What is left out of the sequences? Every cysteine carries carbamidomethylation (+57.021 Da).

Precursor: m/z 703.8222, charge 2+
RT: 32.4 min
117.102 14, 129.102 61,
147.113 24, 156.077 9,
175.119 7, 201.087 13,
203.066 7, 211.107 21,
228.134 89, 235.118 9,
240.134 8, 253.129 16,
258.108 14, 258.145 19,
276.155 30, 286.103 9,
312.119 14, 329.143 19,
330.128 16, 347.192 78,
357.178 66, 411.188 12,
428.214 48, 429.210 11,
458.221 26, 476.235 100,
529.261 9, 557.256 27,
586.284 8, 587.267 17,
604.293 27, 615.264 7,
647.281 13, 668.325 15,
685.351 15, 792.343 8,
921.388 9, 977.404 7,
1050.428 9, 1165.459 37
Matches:
1) LKDEETNEESGR (90%)
Elemental formula: C55H91N17O26 | Matched intensity: 9% | Cleavages seen: 6 of 11 | From protein: Erbin (Erbin, Q80TH2) | Position in protein: 505-516 | Taxon: Mus musculus | Observed mass: 1405.630 Da | Residues whose order the peaks leave open: T6-G11
Labelled peaks:
* 175.119 = y1
* 792.343 = y7
* 921.388 = y8
* 1050.428 = y9
* 1165.459 = y10
* 647.281 = y11^2+

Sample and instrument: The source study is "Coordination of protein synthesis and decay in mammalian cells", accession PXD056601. The biological material was derived from Mus musculus. FASP digestion (TCEP reduction, iodoacetamide alkylation, trypsin/LysC), C18 StageTip desalting; nanoLC on 50 cm C18 column, 150 min gradient, Orbitrap Exploris 480, data-dependent HCD acquisition, label-free quantification. Digestion enzyme: trypsin. Instrument and fragmentation method: Orbitrap Exploris 480, HCD.